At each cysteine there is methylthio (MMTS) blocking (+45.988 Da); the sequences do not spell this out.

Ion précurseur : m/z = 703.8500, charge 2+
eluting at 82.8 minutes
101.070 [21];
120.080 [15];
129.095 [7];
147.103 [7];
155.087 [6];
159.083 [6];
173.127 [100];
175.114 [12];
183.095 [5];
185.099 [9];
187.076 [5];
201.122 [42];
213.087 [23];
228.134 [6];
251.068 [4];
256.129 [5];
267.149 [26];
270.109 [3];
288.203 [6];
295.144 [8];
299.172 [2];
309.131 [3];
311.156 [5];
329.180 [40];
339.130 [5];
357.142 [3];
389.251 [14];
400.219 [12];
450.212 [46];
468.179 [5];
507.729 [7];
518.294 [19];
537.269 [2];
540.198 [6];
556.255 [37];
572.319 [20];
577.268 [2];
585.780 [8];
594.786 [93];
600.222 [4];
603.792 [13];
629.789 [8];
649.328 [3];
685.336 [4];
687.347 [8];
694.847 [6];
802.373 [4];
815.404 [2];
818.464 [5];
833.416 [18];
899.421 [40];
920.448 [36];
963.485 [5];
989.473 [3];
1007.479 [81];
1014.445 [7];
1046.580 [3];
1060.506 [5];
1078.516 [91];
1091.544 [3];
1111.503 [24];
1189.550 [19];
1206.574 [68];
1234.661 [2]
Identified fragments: 173.127: a2 | 594.786: y10-H2O^2 | 1078.516: y9 | 1007.479: y8 | 1206.574: y10 | 201.122: b2 | 329.180: b3 | 920.448: y7 | 101.070: Imm-Q | 1189.550: y10-NH3 | 518.294: y4 | 833.416: y6 | 389.251: y3 | 603.792: y10^2 | 400.219: b4 | 687.347: y5-NH3 | 288.203: y2 | 228.134: internal VQ | 694.847: p-H2O^2 | 1060.506: y9-H2O | 989.473: y8-H2O | 299.172: internal VQA | 815.404: y6-H2O
Best hit: TVQASSEWETLR (prob. 0.99)
Formula: C60H95N17O22 | Calculated mass: 1405.6838 Da | Precursor error: +1.2 ppm | Backbone bonds with an ion: 8 of 11 | Source protein: Zinc metalloproteinase (HPBE_LOCUS6836, A0A3P7XXH6) | Location: 393-404 | Protein's organism: Heligmosomoides polygyrus

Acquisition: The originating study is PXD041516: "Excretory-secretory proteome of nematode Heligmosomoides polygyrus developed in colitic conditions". The analysed material came from Heligmosomoides polygyrus bakeri. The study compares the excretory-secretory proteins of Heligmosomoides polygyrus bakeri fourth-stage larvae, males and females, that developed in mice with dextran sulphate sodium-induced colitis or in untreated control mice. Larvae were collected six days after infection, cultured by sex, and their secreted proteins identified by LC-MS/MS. Sample conditions: material: excretory-secretory products; time: L4 stage (6 days post infection). Peptides were produced with trypsin as the protease. The data come from LTQ Orbitrap Elite.